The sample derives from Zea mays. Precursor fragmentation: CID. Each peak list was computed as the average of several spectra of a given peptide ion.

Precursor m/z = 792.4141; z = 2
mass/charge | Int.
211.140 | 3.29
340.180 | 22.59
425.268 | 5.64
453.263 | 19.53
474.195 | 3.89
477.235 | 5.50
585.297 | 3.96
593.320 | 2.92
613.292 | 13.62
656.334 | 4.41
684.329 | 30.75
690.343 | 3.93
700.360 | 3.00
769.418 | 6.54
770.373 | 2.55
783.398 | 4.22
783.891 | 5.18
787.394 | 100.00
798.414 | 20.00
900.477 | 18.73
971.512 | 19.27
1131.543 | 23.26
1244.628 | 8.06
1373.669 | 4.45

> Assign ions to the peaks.
477.235 [y5+], 690.343 [y7+], 787.394 [y8+], 900.477 [y9+], 971.512 [y10+], 1131.543 [y11+], 1244.628 [y12+], 1373.669 [y13+], 211.140 [b2+], 340.180 [b3+], 453.263 [b4+], 613.292 [b5+], 684.329 [b6+], 770.373 [y8-NH3+], 425.268 [a4+], 585.297 [a5+], 656.334 [a6+], 783.398 [precursor-H2O++], 783.891 [precursor-NH3++], 474.195 [int. EIC[Carbamidomethyl]A]

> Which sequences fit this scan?
PLEIC[Carbamidomethyl]AIPNVSSGAR
ID confidence: confident

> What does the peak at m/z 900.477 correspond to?
Peak at m/z 900.477, assigned y9+: the last 9 residues (IPNVSSGAR), charge 1+.

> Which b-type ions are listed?
b2, b3, b4, b5 and b6.